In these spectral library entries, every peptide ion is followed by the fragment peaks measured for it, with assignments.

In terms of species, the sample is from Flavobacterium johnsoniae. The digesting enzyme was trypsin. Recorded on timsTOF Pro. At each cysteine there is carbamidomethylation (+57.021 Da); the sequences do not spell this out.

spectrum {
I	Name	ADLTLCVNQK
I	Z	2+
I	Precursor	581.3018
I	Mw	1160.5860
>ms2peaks
{232.12, 5.9}
{300.16, 5.8} <b3>
{312.16, 5.2}
{374.15, 4.2} <CVN internal>
{383.19, 15.9} <b4-H2O>
{389.22, 21.2} <y3>
{401.21, 7.4} <b4>
{459.25, 4.2}
{468.29, 6.5}
{471.25, 5.3} <y4-NH3>
{474.23, 7.9}
{479.27, 4.7} <y8-H2O++>
{488.29, 20.9} <y4>
{502.21, 5.3} <CVNQ internal>
{504.25, 6.2}
{512.25, 12.6}
{514.29, 8.8} <b5>
{553.23, 4.0}
{572.80, 4.6} <p-NH3++>
{613.27, 5.1}
{615.29, 6.5}
{631.29, 16.6} <y5-NH3>
{648.31, 92.6} <y5>
{656.30, 4.0} <b6-H2O>
{713.34, 7.0}
{743.39, 20.7}
{745.38, 6.5}
{761.40, 82.1} <y6>
{797.36, 8.8}
{798.37, 21.8}
{819.42, 3.9}
{845.42, 14.9} <y7-NH3>
{862.44, 100.0} <y7>
{975.53, 33.2} <y8>
{1000.50, 4.5}
{1023.46, 21.6}
{1125.50, 30.9}
{1128.50, 4.6}
{1142.54, 21.8}
{1160.54, 28.7}
}
Estimated probability: 99%

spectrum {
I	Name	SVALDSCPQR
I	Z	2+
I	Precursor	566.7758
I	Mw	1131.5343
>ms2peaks
{258.14, 13.3} <b3>
{300.16, 4.0}
{343.23, 2.4}
{363.09, 1.4}
{371.23, 3.3} <b4>
{383.21, 4.4} <y3-NH3>
{387.19, 1.4} <ALDS internal>
{400.23, 19.4} <y3>
{404.21, 1.3}
{429.20, 1.5} <y7-H2O++>
{486.26, 2.1} <b5>
{515.21, 1.0}
{537.26, 1.9}
{543.25, 1.5}
{547.21, 1.1}
{560.26, 15.7} <y4>
{605.34, 1.3}
{620.24, 1.1}
{647.29, 56.1} <y5>
{733.31, 1.7} <b7>
{744.31, 3.8} <y6-H2O>
{762.32, 100.0} <y6>
{763.43, 2.5}
{764.32, 2.8}
{771.39, 1.5}
{772.30, 1.4}
{857.40, 1.6} <y7-H2O>
{875.40, 55.1} <y7>
{877.41, 6.5}
{928.41, 6.4}
{946.44, 96.3} <y8>
{1045.50, 2.9} <y9>
{1055.49, 1.5}
{1114.53, 2.6}
{1132.54, 4.1} <p>
}
Estimated probability: 99%

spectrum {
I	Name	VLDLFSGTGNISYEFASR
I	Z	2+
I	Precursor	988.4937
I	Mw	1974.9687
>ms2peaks
{298.14, 14.7}
{328.18, 35.8} <b3>
{376.20, 14.9}
{391.18, 22.2}
{413.27, 54.6} <a4>
{441.28, 52.9} <b4>
{490.23, 17.4}
{561.33, 22.0}
{589.35, 34.9}
{592.26, 19.7} <y5-NH3>
{609.30, 40.6} <y5>
{619.31, 34.0}
{675.37, 55.6} <b6>
{703.35, 15.1}
{704.36, 33.5}
{731.40, 30.3}
{768.86, 26.6}
{772.35, 44.0} <y6>
{789.42, 15.1}
{809.41, 18.5}
{815.41, 14.6} <b8-H2O>
{825.42, 31.6}
{859.39, 36.5} <y7>
{875.40, 19.5}
{971.46, 19.3}
{974.50, 21.4}
{979.46, 15.1}
{979.97, 96.8} <p-NH3++>
{990.49, 15.4}
{1005.52, 16.2}
{1087.56, 33.0}
{1117.58, 42.1} <b11>
{1119.58, 15.9}
{1143.53, 17.6} <y10>
{1145.54, 23.0}
{1244.58, 64.9} <y11>
{1301.59, 17.8} <y12>
{1388.65, 28.6} <y13>
{1535.71, 23.4} <y14>
{1976.98, 100.0}
}
Estimated probability: 99%